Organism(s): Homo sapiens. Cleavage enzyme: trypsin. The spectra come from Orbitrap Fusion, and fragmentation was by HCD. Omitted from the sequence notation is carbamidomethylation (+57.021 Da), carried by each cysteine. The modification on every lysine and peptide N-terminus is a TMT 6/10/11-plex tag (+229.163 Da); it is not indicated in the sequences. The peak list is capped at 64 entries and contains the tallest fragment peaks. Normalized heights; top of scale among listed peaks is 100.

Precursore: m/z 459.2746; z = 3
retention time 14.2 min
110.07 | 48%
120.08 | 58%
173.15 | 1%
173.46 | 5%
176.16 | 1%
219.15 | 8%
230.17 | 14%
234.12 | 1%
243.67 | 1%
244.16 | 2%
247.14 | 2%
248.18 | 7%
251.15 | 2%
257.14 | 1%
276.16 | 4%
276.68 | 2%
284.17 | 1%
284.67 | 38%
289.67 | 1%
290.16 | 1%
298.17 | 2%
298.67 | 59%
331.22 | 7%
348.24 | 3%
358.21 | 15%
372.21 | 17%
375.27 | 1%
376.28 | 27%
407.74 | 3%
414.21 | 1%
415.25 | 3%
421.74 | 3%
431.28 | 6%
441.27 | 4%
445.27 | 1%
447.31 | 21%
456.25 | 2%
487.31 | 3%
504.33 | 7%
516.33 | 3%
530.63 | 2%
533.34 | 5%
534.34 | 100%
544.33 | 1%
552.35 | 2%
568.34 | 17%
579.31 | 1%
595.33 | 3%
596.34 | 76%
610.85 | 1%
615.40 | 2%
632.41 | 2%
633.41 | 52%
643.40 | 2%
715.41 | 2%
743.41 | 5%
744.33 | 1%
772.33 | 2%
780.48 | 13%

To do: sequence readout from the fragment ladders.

With a charge of 3+, the precursor at m/z 459.2746 amounts to 1374.802 Da as a neutral molecule.

For the y series, read from the C-terminus and start from water plus a proton (19.018):
y1 376.28: +357.26 = K(+229.16)
y2 447.31: +71.03 = A
y3 534.34: +87.03 = S
y4 633.41: +99.07 = V
y5 780.48: +147.07 = F
Going from the last y ion to the whole peptide (MH+): 595.33 = a gap that this step does not resolve

For the b series, read from the N-terminus and start from a proton (1.007):
b1 331.22: +330.21 = T with the terminal +229.16
b3 596.34: +265.12 = a gap, perhaps H + Q
b4 743.41: +147.07 = F

From these steps alone: T[gap 265.12]FVSAK.

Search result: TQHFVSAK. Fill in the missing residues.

Gap 265.12 -> QH (265.117)
Peptide mass: 1374.803 Da (calculated).

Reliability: 0.99
Peak annotations: 110.07 is immonium H; 120.08 is immonium F; 219.15 is int FV-CO; 230.17 is intact tag; 247.14 is int FV; 289.67 is b3-H2O++; 290.16 is b3-NH3++; 298.67 is b3++; 331.22 is b1+; 372.21 is b4++; 376.28 is y1+; 421.74 is b5++; 431.28 is a2+; 441.27 is b2-H2O+; 447.31 is y2+; 456.25 is b6-H2O++; 516.33 is y3-H2O+; 534.34 is y3+; 568.34 is a3+; 579.31 is b3-NH3+; 596.34 is b3+; 615.40 is y4-H2O+; 633.41 is y4+; 715.41 is a4+; 743.41 is b4+; 780.48 is y5+